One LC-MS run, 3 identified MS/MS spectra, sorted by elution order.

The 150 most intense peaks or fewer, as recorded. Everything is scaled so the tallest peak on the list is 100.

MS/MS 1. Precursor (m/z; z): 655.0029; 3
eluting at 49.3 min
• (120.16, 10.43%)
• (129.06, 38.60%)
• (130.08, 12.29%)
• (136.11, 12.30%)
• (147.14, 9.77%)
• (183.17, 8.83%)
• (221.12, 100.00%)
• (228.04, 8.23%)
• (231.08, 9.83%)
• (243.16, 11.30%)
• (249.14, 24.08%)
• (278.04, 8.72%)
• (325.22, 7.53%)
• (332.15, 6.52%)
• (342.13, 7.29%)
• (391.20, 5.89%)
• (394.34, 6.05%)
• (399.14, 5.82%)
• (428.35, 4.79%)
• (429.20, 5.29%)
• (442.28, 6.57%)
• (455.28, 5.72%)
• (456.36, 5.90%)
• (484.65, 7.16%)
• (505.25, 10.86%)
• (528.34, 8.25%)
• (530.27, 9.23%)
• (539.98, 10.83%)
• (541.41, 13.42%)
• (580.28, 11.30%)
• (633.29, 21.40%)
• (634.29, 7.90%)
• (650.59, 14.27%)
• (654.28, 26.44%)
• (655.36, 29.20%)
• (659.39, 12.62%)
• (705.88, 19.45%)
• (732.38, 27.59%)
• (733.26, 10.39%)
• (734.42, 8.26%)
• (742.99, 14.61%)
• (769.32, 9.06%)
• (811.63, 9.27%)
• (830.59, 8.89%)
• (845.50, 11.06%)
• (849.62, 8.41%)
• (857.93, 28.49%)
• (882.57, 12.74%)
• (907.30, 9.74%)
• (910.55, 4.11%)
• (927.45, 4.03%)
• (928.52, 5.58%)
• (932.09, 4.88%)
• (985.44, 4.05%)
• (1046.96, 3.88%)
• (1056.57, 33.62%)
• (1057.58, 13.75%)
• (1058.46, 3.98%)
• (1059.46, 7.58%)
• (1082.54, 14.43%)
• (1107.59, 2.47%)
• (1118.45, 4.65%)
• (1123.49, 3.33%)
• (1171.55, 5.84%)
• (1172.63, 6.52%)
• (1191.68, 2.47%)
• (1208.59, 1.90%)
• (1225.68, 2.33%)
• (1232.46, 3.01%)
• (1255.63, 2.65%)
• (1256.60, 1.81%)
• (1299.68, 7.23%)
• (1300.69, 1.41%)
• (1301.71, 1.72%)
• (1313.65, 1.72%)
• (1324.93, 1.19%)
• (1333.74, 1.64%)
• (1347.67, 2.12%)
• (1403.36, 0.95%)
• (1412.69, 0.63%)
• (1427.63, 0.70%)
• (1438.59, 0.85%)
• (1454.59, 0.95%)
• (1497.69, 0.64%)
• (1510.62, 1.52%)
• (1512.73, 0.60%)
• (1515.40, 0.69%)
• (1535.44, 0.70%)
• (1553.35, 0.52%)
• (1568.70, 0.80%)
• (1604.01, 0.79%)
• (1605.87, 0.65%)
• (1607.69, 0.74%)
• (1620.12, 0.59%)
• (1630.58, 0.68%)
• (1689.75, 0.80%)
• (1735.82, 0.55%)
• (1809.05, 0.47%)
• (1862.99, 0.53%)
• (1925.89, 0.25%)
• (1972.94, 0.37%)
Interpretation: TFTEGQKDPNIVQNLMK
Probability correct: 99%
What each peak is:
m/z 147.14: y_1
m/z 278.04: y_2
m/z 391.20: y_3
m/z 505.25: y_4
m/z 633.29: y_5
m/z 732.38: y_6
m/z 845.50: y_7
m/z 1056.57: y_9
m/z 1171.55: y_10
m/z 1299.68: y_11
m/z 650.59: y_11^2
m/z 742.99: y_13^2
m/z 857.93: y_15^2
m/z 249.14: b_2
m/z 907.30: b_8
m/z 1118.45: b_10
m/z 129.06: y_1-H2O
m/z 231.08: b_2-H2O
m/z 332.15: b_3-H2O
m/z 221.12: a_2
m/z 705.88: y_12-NH3^2 or y_12-H2O^2
m/z 120.16: immonium F
m/z 634.29: y_5 isotope
m/z 733.26: y_6 isotope
m/z 1057.58: y_9 isotope
m/z 1300.69: y_11 isotope

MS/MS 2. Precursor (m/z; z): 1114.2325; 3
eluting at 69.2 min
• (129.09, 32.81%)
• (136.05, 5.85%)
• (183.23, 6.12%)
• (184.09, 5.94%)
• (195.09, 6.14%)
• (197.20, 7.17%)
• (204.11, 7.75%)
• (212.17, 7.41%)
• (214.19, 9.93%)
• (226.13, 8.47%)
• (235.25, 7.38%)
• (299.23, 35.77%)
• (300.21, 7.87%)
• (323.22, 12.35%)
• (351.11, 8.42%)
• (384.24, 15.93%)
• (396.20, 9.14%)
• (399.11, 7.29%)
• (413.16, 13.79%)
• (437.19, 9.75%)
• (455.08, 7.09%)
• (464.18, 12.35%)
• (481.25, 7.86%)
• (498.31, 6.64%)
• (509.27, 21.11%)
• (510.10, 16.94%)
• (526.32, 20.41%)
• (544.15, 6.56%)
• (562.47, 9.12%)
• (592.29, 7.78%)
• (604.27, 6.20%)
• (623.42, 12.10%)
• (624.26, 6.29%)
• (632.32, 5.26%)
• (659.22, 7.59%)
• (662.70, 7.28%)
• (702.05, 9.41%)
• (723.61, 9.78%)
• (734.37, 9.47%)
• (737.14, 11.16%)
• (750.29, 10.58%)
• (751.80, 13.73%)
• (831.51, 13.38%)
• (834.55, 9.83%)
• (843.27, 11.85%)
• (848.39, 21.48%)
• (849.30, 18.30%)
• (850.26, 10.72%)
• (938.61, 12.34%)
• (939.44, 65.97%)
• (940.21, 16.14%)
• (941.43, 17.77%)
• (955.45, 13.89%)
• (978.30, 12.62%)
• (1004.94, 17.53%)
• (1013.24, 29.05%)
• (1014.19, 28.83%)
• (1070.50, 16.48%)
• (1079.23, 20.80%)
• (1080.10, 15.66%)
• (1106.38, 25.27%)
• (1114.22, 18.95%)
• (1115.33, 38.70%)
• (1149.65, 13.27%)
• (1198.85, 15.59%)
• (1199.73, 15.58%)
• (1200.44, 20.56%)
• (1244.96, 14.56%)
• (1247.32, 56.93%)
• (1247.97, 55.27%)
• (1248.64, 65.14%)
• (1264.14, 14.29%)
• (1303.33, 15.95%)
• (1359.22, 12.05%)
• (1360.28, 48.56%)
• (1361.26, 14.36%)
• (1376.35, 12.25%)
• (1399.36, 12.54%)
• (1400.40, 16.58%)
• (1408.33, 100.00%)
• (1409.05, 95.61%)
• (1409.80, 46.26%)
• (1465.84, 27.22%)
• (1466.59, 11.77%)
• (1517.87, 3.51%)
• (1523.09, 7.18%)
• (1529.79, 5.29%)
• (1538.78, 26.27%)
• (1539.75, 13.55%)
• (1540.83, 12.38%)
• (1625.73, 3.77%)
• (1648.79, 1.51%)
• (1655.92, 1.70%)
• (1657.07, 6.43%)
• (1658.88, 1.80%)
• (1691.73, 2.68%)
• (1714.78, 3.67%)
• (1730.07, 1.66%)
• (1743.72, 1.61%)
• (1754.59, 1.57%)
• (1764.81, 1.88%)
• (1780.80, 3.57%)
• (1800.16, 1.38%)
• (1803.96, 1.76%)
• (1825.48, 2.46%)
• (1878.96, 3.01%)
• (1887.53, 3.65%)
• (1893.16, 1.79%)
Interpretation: LGQINPPQPPSSSAWNKPLTGFVSSGTQETSK
Probability correct: 85%
What each peak is:
m/z 464.18: y_4
m/z 592.29: y_5
m/z 750.29: y_7
m/z 1538.78: y_15
m/z 1780.80: y_17
m/z 1106.38: y_21^2
m/z 1198.85: y_23^2
m/z 1247.32: y_24^2
m/z 1408.33: y_27^2
m/z 939.44: y_27^3
m/z 299.23: b_3
m/z 526.32: b_5
m/z 623.42: b_6
m/z 848.39: b_8
m/z 129.09: y_1-H2O
m/z 1399.36: y_27-H2O^2
m/z 509.27: b_5-NH3
m/z 831.51: b_8-NH3
m/z 941.43: b_18-H2O^2
m/z 384.24: a_4
m/z 498.31: a_5
m/z 624.26: b_6 isotope
m/z 1539.75: y_15 isotope

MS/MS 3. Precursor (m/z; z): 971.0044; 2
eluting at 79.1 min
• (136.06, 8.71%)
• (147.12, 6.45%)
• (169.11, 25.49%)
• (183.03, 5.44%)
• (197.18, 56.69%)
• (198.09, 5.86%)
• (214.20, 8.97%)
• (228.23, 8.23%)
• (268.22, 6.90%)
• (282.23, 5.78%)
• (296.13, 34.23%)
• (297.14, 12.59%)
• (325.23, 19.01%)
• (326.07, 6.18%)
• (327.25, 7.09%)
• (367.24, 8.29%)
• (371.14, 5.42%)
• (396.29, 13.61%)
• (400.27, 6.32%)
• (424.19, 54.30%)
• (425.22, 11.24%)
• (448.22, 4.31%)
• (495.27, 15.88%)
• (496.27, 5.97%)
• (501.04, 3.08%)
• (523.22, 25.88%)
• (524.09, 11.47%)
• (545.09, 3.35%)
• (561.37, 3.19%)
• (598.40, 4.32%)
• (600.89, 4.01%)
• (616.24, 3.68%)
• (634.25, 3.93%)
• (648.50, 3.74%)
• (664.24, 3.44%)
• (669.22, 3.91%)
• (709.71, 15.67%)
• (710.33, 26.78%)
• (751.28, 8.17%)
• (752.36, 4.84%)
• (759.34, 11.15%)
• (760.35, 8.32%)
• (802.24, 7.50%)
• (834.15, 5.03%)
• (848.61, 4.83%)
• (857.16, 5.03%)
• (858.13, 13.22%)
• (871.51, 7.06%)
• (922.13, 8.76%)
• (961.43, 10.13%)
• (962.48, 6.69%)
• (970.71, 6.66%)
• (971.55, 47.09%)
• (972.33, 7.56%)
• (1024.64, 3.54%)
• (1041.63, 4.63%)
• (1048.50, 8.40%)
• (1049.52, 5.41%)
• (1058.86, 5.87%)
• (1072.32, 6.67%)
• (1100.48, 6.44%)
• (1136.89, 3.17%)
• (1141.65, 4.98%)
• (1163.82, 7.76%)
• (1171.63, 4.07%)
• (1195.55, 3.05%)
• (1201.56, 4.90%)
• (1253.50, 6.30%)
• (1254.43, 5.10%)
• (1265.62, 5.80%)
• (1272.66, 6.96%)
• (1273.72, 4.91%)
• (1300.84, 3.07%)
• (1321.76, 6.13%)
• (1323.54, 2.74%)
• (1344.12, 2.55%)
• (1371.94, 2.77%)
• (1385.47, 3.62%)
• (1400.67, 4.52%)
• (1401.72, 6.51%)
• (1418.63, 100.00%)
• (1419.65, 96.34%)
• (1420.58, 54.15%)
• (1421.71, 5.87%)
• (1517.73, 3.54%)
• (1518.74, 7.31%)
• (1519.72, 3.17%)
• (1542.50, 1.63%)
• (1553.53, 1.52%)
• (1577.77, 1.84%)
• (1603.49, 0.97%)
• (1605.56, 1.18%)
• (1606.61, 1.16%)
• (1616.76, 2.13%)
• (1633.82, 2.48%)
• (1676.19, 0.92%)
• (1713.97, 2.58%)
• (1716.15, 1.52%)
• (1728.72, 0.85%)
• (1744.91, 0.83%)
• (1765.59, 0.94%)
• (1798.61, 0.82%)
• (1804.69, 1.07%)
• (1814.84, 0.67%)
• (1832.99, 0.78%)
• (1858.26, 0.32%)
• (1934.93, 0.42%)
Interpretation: AGVPVVPGTDSPISCLTEAK
Probability correct: 99%
What each peak is:
m/z 147.12: y_1
m/z 448.22: y_4
m/z 561.37: y_5
m/z 664.24: y_6
m/z 751.28: y_7
m/z 961.43: y_9
m/z 1048.50: y_10
m/z 1418.63: y_14
m/z 710.33: y_14^2
m/z 1517.73: y_15
m/z 759.34: y_15^2
m/z 1616.76: y_16
m/z 1713.97: y_17
m/z 228.23: b_3
m/z 325.23: b_4
m/z 424.19: b_5
m/z 523.22: b_6
m/z 1400.67: y_14-H2O
m/z 396.29: a_5
m/z 495.27: a_6
m/z 425.22: b_5 isotope
m/z 524.09: b_6 isotope
m/z 752.36: y_7 isotope
m/z 1419.65: y_14 isotope

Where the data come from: Sample: Xenopus laevis. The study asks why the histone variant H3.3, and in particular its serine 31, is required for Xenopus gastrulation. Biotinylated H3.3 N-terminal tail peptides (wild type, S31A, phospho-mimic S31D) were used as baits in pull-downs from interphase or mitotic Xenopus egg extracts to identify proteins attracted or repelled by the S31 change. The sample: material: egg extract; extract: biotinylated H3.3 N-terminal tail peptide pull-down, streptavidin beads. Digestion protease: trypsin. Peptides were fragmented with HCD and the spectra were recorded on Orbitrap Fusion. Expect fragment mass errors of up to 0.5 m/z.